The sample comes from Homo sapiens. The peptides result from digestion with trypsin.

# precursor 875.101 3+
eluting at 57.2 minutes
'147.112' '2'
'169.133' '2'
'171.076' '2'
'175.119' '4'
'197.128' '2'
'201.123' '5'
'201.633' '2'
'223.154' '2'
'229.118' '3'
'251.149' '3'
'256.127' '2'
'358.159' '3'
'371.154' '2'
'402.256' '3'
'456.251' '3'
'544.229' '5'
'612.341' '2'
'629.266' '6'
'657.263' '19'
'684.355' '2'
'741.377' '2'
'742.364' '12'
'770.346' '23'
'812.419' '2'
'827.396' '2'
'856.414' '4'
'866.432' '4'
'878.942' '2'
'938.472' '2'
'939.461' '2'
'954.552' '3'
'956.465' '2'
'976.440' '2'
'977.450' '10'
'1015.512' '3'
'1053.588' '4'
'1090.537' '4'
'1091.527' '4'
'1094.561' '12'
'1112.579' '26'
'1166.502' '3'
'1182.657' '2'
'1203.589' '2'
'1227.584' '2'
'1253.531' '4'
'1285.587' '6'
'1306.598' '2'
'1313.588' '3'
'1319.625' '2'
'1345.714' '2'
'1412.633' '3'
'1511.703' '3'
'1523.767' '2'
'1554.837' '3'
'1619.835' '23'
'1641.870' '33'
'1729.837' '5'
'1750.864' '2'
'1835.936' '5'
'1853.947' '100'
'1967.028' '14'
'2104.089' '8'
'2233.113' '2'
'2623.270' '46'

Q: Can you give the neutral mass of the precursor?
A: First m/z − 1.00728, then × 3: 2622.281 Da.

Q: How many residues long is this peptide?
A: 24 residues in total.

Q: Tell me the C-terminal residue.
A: R = arginine.

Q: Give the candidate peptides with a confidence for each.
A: FNEEHIPDSPFVVPVASPSGDARR [near certain]

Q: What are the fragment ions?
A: 175.119 -> y1; 402.256 -> y3; 201.633 -> y3^2+; 1015.512 -> y10; 1112.579 -> y11; 1554.837 -> y15; 1641.870 -> y16; 878.942 -> y17^2+; 1853.947 -> y18; 1967.028 -> y19; 2104.089 -> y20; 2233.113 -> y21; 657.263 -> b5; 770.346 -> b6; 1166.502 -> b10; 1313.588 -> b11; 1412.633 -> b12; 1511.703 -> b13; 1094.561 -> y11-H2O; 812.419 -> y16-H2O^2+; 1835.936 -> y18-H2O; 629.266 -> a5; 1285.587 -> a11; 2623.270 -> prec; 169.133 -> VP-CO internal; 197.128 -> VP internal; 223.154 -> HI-CO internal; 251.149 -> HI internal; 256.127 -> ASP internal